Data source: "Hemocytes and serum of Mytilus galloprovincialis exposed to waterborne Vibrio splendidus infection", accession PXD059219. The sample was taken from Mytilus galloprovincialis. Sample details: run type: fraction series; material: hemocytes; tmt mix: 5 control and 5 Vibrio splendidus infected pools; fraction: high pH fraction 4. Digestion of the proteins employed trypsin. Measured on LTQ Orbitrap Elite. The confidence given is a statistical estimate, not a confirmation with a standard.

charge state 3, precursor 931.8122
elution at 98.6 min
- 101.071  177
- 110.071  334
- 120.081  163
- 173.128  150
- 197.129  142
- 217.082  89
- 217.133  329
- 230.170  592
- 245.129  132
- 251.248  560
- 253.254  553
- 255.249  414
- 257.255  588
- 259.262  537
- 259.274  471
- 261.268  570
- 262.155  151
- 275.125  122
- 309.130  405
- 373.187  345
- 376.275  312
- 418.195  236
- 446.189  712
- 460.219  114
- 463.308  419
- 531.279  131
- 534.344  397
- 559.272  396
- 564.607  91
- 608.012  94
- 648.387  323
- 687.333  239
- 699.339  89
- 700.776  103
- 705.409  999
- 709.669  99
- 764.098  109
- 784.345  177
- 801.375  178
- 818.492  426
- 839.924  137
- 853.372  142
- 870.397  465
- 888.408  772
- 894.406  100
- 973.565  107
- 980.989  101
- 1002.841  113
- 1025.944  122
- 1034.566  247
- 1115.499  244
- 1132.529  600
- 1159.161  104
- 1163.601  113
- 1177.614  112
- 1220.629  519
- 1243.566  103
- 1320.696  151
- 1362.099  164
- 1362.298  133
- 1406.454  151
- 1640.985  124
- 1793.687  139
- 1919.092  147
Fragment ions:
101.071 → imm. Q
110.071 → imm. H
120.081 → imm. F
217.082 → internal ES
217.133 → internal PF-CO
230.170 → intact tag
245.129 → internal PF
275.125 → internal HH
309.130 → b3
373.187 → internal PFQ
376.275 → y1
418.195 → a4
446.189 → b4
460.219 → internal SPFQ
463.308 → y2
531.279 → a5
534.344 → y3
559.272 → b5
648.387 → y4
687.333 → b6
705.409 → y5
784.345 → b7-NH3
801.375 → b7
818.492 → y6
870.397 → b8-H2O
888.408 → b8
1034.566 → y8
1115.499 → b10-NH3
1132.529 → b10
1163.601 → y9
1220.629 → y10
1243.566 → b11-NH3
Ranking:
  NGHHIQNSPFQITVGESELGNASK[TMT6plex] [0.99]
PTMs: a TMT 6/10/11-plex tag on K24
Elemental formula: C117[13C]4H190N35[15N]O40
Mass error: +3.7 ppm
Matched intensity: 62%
Backbone bonds with an ion: 16 of 23
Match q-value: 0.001
Protein's organism: Mytilus galloprovincialis
Neutral mass: 2792.415 Da